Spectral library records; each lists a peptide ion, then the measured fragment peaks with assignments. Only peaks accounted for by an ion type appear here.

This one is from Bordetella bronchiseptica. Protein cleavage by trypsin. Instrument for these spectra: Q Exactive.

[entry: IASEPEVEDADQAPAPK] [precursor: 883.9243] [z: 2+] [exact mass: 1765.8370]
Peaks
'101.0713' '5' [immonium Q]
'102.0554' '17' [immonium E]
'129.1027' '15' [y(1)-H2O]
'141.0660' '4' [int. AS-H2O]
'147.1130' '10' [y(1)]
'157.1337' '54' [a(2)]
'159.0764' '10' [int. AS]
'169.0974' '7' [int. AP]
'185.1287' '100' [b(2)]
'189.0876' '8' [int. SE-CO]
'199.0713' '15' [int. SE-H2O]
'199.1077' '39' [int. EP-CO]
'201.1231' '10' [int. EV-CO]
'209.0924' '5' [int. EP-H2O]
'217.0821' '33' [int. SE]
'226.1548' '10' [y(2)-H2O]
'227.1027' '97' [int. EP]
'227.1378' '5' [y(2)-NH3]
'229.1193' '8' [int. EV]
'244.0930' '5' [int. DQ]
'244.1659' '84' [y(2)]
'254.1501' '44' [b(3)-H2O]
'272.1605' '43' [b(3)]
'296.1228' '5' [int. SEP-H2O]
'314.1351' '6' [int. SEP]
'315.2016' '9' [y(3)]
'326.1717' '43' [int. PEV]
'373.2068' '10' [a(4)]
'383.1928' '19' [b(4)-H2O]
'401.2024' '9' [b(4)]
'412.2561' '95' [y(4)]
'443.1752' '5' [int. SEPE]
'455.2155' '20' [int. EPEV]
'483.2929' '29' [y(5)]
'570.2404' '16' [int. PEVED]
'594.3254' '12' [y(6)-NH3]
'611.3513' '23' [y(6)]
'641.2757' '6' [int. PEVEDA]
'683.8306' '31' [y(13)++]
'726.3791' '16' [b(7)]
'797.4160' '34' [y(8)]
'912.4366' '33' [y(9)]
'1023.4659' '6' [b(10)-H2O]
'1041.4880' '54' [b(10)]
'1140.5573' '41' [y(11)]
'1269.5846' '14' [y(12)]
'1366.6547' '90' [y(13)]
'1582.7102' '10' [y(15)]
Chance of being right: 99%